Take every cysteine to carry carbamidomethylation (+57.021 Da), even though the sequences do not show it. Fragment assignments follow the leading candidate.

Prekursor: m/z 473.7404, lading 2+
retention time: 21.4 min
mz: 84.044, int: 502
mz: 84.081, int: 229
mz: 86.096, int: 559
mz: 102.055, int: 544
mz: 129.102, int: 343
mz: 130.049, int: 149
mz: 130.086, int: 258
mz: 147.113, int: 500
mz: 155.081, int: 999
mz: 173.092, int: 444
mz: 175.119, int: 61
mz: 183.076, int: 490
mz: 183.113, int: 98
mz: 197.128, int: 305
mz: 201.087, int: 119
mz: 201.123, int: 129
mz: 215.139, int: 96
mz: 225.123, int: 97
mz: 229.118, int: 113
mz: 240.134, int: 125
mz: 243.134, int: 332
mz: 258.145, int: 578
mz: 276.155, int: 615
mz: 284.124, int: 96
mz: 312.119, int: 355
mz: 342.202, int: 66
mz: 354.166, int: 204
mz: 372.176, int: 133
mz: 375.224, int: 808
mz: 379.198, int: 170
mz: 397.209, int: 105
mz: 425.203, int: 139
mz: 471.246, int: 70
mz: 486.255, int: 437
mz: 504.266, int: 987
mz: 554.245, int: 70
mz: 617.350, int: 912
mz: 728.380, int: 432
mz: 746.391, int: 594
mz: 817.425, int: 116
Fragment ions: 147.113 y1+ +K | 276.155 y2+ +E | 375.224 y3+ +V | 504.266 y4+ +E | 617.350 y5+ +L | 746.391 y6+ +E | 817.425 y7+ +A | 201.087 b2+ +EA | 129.102 y1-H2O+ | 130.086 y1-NH3+ | 258.145 y2-H2O+ | 486.255 y4-H2O+ | 728.380 y6-H2O+ | 183.076 b2-H2O+ | 312.119 b3-H2O+ | 425.203 b4-H2O+ | 554.245 b5-H2O+ | 102.055 a1+ | 173.092 a2+ | 201.123 internal EV-CO | 215.139 internal EL-CO | 225.123 internal EL-H2O | 229.118 internal EV | 243.134 internal EL | 342.202 internal LEV | 354.166 internal ELE-H2O | 372.176 internal ELE | 471.246 internal ELEV | 84.044 immonium E-H2O | 84.081 immonium K-NH3 | 86.096 immonium L/I
Candidate peptides:
* EAELEVEK | 0.99
Chemical formula: C40H67N9O17
Precursor mass error: +0.8 ppm
Explained intensity: 84%
Bond coverage: 7 of 7
Source protein: K(+) efflux antiporter 2 (KIW84_045189, A0A9D4XHX9)
Organism: Pisum sativum
Observed mass: 945.466 Da

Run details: This one is from Lathyrus oleraceus. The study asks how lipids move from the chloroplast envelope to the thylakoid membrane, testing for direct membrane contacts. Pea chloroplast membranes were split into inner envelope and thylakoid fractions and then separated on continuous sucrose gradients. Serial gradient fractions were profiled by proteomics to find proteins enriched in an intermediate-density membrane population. Recorded for this sample: material: chloroplast membrane fraction; extract: sucrose gradient membrane fraction, in-gel tryptic digest. Enzyme: trypsin. Data were collected on Orbitrap Eclipse.